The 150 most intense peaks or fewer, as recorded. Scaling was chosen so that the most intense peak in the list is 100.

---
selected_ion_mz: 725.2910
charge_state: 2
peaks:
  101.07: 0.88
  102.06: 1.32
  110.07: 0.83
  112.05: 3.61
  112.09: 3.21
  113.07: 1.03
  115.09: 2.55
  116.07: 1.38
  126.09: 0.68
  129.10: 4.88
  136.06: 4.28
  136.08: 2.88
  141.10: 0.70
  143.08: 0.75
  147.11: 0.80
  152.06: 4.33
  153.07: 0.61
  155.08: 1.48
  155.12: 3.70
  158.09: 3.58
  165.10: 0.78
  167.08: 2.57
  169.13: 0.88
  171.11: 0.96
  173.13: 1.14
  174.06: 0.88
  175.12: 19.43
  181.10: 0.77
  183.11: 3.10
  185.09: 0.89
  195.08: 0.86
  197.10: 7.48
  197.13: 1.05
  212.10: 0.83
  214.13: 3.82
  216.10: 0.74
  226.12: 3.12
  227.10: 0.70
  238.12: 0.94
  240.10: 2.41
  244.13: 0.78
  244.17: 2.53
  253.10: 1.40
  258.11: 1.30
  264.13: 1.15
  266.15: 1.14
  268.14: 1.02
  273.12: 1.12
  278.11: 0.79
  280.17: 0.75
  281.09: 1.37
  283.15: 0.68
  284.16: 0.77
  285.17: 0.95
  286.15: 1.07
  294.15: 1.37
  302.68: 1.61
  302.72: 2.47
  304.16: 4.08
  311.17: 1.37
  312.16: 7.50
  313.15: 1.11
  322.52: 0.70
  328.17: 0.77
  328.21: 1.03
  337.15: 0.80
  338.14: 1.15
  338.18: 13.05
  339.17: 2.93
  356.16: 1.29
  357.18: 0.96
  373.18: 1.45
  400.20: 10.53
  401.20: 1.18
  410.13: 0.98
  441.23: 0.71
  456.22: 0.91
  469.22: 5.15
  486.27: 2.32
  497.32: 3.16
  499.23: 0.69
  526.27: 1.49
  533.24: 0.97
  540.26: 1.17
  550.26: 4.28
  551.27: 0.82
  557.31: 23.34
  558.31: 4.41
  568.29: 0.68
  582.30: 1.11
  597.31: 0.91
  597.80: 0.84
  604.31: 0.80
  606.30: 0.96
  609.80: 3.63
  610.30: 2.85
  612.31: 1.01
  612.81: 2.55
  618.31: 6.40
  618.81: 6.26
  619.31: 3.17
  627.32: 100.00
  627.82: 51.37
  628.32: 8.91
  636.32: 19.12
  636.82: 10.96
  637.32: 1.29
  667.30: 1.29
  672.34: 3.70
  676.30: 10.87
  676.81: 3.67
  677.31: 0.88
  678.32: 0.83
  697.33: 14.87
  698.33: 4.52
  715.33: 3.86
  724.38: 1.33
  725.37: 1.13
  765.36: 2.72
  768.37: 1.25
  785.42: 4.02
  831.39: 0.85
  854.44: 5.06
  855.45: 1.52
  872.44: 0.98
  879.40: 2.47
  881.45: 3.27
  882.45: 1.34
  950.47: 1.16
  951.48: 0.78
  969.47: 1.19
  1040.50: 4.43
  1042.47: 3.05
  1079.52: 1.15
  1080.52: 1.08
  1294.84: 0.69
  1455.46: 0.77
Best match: GRADS(+79.97)LDALS(+79.97)ER, probability 99%
Mods: phosphorylation on S5 and phosphorylation on S10
Chemical formula: C51H90N18O27P2
Calculated mass: 1448.5698 Da
Matched intensity: 28%
Cleavages seen: 5 of 11
Protein match: Ribosome quality control complex subunit 2 (NCU09191, Q1K6E8)
Protein positions: 710-721
Taxon: Neurospora crassa
Order not shown by the fragments: G1-R2, S5-S10
Assignments: immonium E 102.06 | immonium R-NH3 112.09 | y1-NH3 158.09 | y1 175.12 | b2-NH3 197.10 | b2 214.13 | b3-NH3 268.14 | b3 285.17 | y2-H2O 286.15 | y2 304.16 | y3-H3PO4 373.18 | b4 400.20 | b4 iso1 401.20 | int(LS(+79.97)E) 410.13 | b9-H3PO4²⁺ 441.23 | b5-H3PO4 469.22 | y4-H3PO4 486.27 | y5-H3PO4 557.31 | y5-H3PO4 iso1 558.31 | b6-H3PO4 582.30 | y6-H3PO4 672.34 | parent-H3PO4²⁺ 676.30 | parent-H3PO4²⁺ iso1 676.81 | parent-H3PO4²⁺ iso2 677.31 | b7-H3PO4 697.33 | b7-H3PO4 iso1 698.33 | b8-H3PO4 768.37 | y7-H3PO4 785.42 | b9-H3PO4 881.45 | b9-H3PO4 iso1 882.45

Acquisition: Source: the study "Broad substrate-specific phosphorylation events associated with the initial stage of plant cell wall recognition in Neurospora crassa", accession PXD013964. Species of origin: Neurospora crassa. Sample conditions: strain: FGSC 2489; genotype: wild type; medium: Vogel's salts, pre-grown on 2% sucrose; treatment: D-glucose; dose: 2 mM; time: 2 minute; extract: IMAC phosphopeptide enrichment. The sample was digested using trypsin. The mass spectrometer used for acquisition was Q Exactive.